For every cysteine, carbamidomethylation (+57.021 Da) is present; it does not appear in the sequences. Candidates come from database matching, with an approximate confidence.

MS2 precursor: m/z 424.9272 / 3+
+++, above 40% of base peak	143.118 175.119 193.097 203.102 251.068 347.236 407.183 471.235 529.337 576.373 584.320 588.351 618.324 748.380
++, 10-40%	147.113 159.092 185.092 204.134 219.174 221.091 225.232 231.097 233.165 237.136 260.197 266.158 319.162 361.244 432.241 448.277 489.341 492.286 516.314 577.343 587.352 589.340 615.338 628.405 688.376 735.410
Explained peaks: 147.113 y1 | 237.136 b2 | 471.235 b4 | 489.341 y4 | 576.373 y5 | 584.320 b5 | 587.352 y10^2+
Call: VHAYIISSLK(me)K (leaning, 75%); alternatively VHAYIISSLKK(me) (doubtful, 10%)
Positional isomers that this scan does not fully resolve.

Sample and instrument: The sample originates from Homo sapiens. Sample details: material: laser-microdissected glomeruli (FFPE kidney biopsy); clinical group: C3 glomerulonephritis. Proteolytic enzyme: trypsin.